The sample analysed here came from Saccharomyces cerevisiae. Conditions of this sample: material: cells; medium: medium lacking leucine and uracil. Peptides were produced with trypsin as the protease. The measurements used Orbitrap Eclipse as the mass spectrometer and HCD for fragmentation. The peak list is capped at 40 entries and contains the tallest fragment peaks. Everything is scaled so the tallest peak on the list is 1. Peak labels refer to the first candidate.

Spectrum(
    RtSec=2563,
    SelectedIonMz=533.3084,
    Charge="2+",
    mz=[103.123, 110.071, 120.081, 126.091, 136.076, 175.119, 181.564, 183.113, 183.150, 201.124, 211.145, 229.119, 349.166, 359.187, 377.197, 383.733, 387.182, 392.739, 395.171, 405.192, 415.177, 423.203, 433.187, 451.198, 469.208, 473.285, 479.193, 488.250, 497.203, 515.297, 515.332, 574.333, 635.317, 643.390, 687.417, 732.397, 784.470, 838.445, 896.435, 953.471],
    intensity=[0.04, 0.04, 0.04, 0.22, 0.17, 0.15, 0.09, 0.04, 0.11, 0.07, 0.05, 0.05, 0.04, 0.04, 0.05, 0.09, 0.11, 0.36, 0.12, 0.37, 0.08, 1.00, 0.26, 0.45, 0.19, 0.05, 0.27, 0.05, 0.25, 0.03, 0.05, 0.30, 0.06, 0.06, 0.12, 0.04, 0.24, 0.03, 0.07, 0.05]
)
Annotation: 126.091 (imm(K(ac)-NH3)); 175.119 (y1); 383.733 (y6-H2O++); 392.739 (y6++); 473.285 (y3); 574.333 (y4); 687.417 (y5); 784.470 (y6)
Leading candidate: (pyro)-QAVPLTK(ac)QR
Confidence: 0.99
Modified residues: cyclisation to pyroglutamate on the N-terminus and acetylation on K7
Chemical formula: C47H80N14O14
Precursor error: +4.1 ppm
Backbone bonds with an ion: 5 of 8
From protein: Omega-amidase NIT3 (NIT3, P49954)
Taxon: Saccharomyces cerevisiae
Stretches of unproven order: Q1-V3, K7-Q8